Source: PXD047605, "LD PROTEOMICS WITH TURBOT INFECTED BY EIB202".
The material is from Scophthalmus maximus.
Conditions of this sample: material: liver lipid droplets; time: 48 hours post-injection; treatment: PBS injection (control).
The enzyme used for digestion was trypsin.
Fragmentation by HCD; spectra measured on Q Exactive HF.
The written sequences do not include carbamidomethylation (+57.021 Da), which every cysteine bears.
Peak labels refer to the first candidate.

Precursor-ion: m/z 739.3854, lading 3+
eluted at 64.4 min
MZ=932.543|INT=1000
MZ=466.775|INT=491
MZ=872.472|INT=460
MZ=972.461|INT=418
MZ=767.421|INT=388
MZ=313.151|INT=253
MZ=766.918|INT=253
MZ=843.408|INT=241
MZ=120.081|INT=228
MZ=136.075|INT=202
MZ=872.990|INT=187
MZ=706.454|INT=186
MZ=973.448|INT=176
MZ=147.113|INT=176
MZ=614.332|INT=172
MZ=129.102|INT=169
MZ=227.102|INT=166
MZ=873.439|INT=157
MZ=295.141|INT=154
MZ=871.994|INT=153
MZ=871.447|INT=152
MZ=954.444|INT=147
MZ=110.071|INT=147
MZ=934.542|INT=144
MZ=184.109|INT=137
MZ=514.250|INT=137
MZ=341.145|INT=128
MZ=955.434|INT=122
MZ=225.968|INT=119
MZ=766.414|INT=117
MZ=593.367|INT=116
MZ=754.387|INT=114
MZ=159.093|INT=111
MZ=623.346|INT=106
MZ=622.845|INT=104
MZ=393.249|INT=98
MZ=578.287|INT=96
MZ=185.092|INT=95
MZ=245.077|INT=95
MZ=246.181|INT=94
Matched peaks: immonium F at 120.081, y1-H2O at 129.102, y1 at 147.113, internal-PS at 185.092, internal-PE at 227.102, internal-DE at 245.077, y2 at 246.181, internal-PSQ-H2O at 295.141, internal-PSQ at 313.151, y3 at 393.249, y8^2+ at 466.775, b5 at 514.250, y5 at 593.367, y11-NH3^2+ at 614.332, y11^2+ at 622.845, y11^2+ isotope at 623.346, y6 at 706.454, b8 at 843.408, y8 at 932.543, b9-H2O at 954.444, b9 at 972.461
First choice: TPESVTLDEPSQPEISLFVK (0.90)
Calculated mass: 2215.1260 Da | Error: +3.8 ppm | Matched intensity: 58% | Bonds covered: 9 of 19 | Source protein: Chloride intracellular channel protein (A0A8D3BRS4) | Measured neutral mass: 2215.134 Da | Residues whose order the peaks leave open: T1-V5, T6-D8, P10-Q12, P13-E14, S16-L17